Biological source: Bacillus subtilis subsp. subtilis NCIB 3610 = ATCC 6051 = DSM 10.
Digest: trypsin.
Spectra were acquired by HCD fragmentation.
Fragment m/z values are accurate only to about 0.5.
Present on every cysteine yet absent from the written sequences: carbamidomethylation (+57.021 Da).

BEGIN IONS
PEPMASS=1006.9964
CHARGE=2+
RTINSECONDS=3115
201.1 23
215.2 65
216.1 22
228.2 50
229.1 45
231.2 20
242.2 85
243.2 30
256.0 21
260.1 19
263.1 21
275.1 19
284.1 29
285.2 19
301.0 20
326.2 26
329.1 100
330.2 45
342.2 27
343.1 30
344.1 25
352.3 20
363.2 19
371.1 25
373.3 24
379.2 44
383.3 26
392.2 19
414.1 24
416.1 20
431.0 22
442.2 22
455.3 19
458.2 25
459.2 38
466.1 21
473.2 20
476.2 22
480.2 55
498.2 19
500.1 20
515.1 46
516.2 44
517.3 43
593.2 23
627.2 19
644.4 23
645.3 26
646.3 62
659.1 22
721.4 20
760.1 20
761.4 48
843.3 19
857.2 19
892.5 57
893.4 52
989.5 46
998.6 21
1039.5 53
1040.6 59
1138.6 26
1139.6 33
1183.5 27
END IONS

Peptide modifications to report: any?
The answer is no.

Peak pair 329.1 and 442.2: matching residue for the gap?
The residue matching the gap of 113.1 is leucine or isoleucine (L/I), residue mass 113.1.

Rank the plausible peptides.
1. TINIDTGCVFGNQLTGFR, firm, 99%

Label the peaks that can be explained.
379.2: y3 | 480.2: y4 | 593.2: y5 | 721.4: y6 | 892.5: y8 | 1039.5: y9 | 1138.6: y10 | 215.2: b2 | 329.1: b3 | 442.2: b4

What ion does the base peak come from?
Assignment for m/z 329.1: b3, i.e. the first 3 residues (TIN), charge 1+.

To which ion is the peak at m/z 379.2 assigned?
The peak at m/z 379.2 belongs to y3, i.e. the last 3 residues (GFR), charge 1+.

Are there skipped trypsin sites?
The peptide contains none.